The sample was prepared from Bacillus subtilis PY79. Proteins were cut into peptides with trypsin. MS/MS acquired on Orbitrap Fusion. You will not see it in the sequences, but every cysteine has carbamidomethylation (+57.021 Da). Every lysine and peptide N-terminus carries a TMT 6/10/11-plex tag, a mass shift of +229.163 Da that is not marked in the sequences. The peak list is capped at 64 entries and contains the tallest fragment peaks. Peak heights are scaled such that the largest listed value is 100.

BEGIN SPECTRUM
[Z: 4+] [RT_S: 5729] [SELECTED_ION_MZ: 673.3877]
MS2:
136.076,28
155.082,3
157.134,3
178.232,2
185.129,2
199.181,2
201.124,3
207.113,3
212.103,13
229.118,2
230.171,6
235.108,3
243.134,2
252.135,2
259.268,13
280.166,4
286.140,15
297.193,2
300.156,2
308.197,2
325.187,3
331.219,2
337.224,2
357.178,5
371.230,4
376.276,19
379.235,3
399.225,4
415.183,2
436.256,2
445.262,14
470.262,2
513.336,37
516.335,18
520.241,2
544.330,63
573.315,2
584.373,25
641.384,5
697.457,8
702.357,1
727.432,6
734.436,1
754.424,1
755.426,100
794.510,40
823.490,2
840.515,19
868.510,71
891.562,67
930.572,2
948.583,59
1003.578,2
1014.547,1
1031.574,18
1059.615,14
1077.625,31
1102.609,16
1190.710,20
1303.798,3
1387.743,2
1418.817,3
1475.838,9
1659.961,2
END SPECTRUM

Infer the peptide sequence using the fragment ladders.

From precursor m/z 673.3877 and charge 4+, the neutral mass comes to 2689.522 Da.

With water plus a proton (19.018) as the starting point, the y ladder from the C-terminus reads:
y1 376.276: +357.258 = K(+229.16)
y2 513.336: +137.060 = H
y3 584.373: +71.037 = A
y4 697.457: +113.084 = L/I
y5 794.510: +97.053 = P
y6 891.562: +97.052 = P
y7 948.583: +57.021 = G
y8 1077.625: +129.042 = E
y9 1190.710: +113.085 = L/I
y10 1303.798: +113.088 = L/I
y11 1418.817: +115.019 = D
y12 1475.838: +57.021 = G
y14 1659.961: +184.123 = maybe A + L/I; order not shown
Interval from the last y ion to the full peptide (MH+): 1030.57 = unidentified residues

b series from the N-terminal end, starting value H+ (1.007):
b1 331.219: +330.212 = T with the terminal +229.16
b2 445.262: +114.043 = N
b3 544.330: +99.068 = V
b4 641.384: +97.054 = P
b5 755.426: +114.042 = N
b6 868.510: +113.084 = L/I
b7 1031.574: +163.064 = Y
b8 1102.609: +71.035 = A
b? 1387.743: +285.134 = maybe E + R, or V + W; order not shown

Between the cleavages of b 1102.609 and y 1475.838, by the precursor mass: 113.09 = L/I

The matching sequence is TNVPNIYAIGDIIEGPPLAHK, which has a calculated mass of 2689.521 Da. Caveat: nothing in these steps tells L from I.

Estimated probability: 0.99
Peak assignments: imm(Y) (136.076), GP internal (155.082), AI-CO internal (157.134), AI internal (185.129), DI-CO internal (201.124), YA-CO internal (207.113), PN internal (212.103), DI internal (229.118), whole tag (230.171), YA internal (235.108), IE internal (243.134), GPP internal (252.135), IGD internal (286.140), IEG internal (300.156), PPL internal (308.197), PNI internal (325.187), b1 (331.219), AIGD internal (357.178), y1 (376.276), PPLA internal (379.235), IGDI internal (399.225), b2 (445.262), y2 (513.336), a3 (516.335), b3 (544.330), y3 (584.373), b4 (641.384), y4 (697.457), a5 (727.432), b5 (755.426), y5 (794.510), a6 (840.515), b6 (868.510), y6 (891.562), y7 (948.583), a7 (1003.578), b7-NH3 (1014.547), b7 (1031.574), y8-H2O (1059.615), y8 (1077.625), b8 (1102.609), y9 (1190.710), y10 (1303.798), b11 (1387.743), y11 (1418.817), y12 (1475.838), y14 (1659.961)